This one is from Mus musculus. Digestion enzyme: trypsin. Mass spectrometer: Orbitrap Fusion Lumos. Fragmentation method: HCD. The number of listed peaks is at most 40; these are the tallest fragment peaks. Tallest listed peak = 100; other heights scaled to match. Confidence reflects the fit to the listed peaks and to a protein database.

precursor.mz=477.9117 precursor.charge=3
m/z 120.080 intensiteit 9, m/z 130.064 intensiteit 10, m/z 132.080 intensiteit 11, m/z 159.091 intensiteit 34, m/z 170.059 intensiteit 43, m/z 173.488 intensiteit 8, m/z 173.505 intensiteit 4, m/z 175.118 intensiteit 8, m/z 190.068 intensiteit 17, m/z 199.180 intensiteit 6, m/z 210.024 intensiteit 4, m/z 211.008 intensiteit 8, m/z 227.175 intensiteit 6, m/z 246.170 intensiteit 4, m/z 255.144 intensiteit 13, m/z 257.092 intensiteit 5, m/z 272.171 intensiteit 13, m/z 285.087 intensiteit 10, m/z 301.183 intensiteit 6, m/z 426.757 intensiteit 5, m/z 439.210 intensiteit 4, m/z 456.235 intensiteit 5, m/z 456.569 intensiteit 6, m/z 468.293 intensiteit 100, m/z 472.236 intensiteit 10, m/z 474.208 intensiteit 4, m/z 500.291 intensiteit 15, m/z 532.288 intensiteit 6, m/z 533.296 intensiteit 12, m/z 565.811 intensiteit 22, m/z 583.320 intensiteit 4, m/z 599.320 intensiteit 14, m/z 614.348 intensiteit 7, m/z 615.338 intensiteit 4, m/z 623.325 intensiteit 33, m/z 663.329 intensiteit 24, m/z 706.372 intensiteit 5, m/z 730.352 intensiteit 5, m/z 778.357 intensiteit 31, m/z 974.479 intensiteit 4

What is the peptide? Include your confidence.
WDMFLRDPVPR (confidence 99%)

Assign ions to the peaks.
468.293	y4
159.091	imm W
623.325	y10^2
565.811	y9^2
500.291	y8^2
272.171	y2
255.144	y2-17
472.236	precursor-17^3
120.080	imm F
175.118	y1
532.288	FLRD internal
426.757	y7^2
474.208	b7-17^2
583.320	y5

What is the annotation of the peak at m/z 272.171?
The ion observed at m/z 272.171 is y2. It represents the last 2 residues (PR), charge 1+.

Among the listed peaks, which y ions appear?
y1, y2, y4, y5, y7, y8, y9 and y10.

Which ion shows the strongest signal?
The identity of the m/z 468.293 peak is y4: the last 4 residues (PVPR), charge 1+.

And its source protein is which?
Progranulin (Grn, P28798), residues 576 to 586.